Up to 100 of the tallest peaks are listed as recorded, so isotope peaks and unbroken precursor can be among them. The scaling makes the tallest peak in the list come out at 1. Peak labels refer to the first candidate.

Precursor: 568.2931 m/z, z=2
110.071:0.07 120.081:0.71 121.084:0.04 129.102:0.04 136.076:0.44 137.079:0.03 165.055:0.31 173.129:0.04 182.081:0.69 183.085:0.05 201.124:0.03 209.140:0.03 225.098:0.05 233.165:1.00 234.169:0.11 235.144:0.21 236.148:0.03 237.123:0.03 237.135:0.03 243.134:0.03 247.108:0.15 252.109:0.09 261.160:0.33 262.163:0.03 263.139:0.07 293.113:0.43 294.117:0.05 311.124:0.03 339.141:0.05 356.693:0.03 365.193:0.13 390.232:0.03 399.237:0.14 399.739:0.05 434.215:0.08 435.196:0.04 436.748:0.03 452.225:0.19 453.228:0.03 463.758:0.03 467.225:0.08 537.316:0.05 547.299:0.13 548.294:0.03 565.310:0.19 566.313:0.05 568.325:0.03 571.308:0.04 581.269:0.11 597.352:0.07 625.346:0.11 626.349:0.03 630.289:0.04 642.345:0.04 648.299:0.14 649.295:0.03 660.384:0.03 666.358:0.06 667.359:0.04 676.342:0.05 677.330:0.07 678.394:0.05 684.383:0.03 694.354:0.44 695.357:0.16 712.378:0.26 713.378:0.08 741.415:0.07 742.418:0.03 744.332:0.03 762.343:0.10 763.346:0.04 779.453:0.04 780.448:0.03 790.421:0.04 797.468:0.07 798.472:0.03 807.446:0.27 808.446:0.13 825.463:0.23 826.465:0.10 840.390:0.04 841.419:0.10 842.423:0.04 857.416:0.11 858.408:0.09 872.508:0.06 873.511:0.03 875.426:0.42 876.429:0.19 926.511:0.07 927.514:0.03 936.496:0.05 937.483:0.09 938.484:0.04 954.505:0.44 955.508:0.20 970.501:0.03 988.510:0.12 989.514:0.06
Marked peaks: 182.081 is y1, 311.124 is y2, 648.299 is y5, 762.343 is y6, 875.426 is y7, 988.510 is y8, 261.160 is b2, 625.346 is b5, 712.378 is b6, 356.693 is b6(2+), 825.463 is b7, 954.505 is b8, 293.113 is y2-18, 630.289 is y5-18, 744.332 is y6-18, 857.416 is y7-18, 858.408 is y7-17, 970.501 is y8-18, 807.446 is b7-18, 936.496 is b8-18, 937.483 is b8-17, 233.165 is a2, 597.352 is a5, 684.383 is a6, 797.468 is a7, 926.511 is a8, 173.129 is int SL-28, 201.124 is int SL, 225.098 is int HS, 243.134 is int LE, 252.109 is int NH, 339.141 is int NHS, 365.193 is int LNH, 452.225 is int LNHS, 467.225 is int HSLE, 110.071 is immonium H, 120.081 is immonium F, 136.076 is immonium Y, 121.084 is immonium F M+1, 137.079 is immonium Y M+1, 183.085 is y1 M+1, 234.169 is a2 M+1, 262.163 is b2 M+1, 294.117 is y2-18 M+1, 453.228 is int LNHS M+1, 626.349 is b5 M+1, 713.378 is b6 M+1, 763.346 is y6 M+1, 798.472 is a7 M+1, 808.446 is b7-18 M+1, 826.465 is b7 M+1, 876.429 is y7 M+1, 927.514 is a8 M+1, 938.484 is b8-17 M+1, 955.508 is b8 M+1, 989.514 is y8 M+1
Likeliest peptide: FLLNHSLEY (prob. 0.99)
Modified residues: none
Share of listed intensity explained: 72%
Measured neutral mass: 1134.572 Da

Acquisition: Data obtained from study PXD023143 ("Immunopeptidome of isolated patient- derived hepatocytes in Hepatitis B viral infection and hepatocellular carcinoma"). The sample analysed here came from Homo sapiens. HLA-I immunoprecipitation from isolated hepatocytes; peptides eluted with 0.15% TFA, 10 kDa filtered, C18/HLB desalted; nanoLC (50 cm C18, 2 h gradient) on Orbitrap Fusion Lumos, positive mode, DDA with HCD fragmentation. Sample conditions: extract: HLA-I bound peptides (immunoprecipitation). Which protease was used? None; the peptides were measured undigested. Fragment spectra were generated by HCD and measured on Orbitrap Fusion Lumos.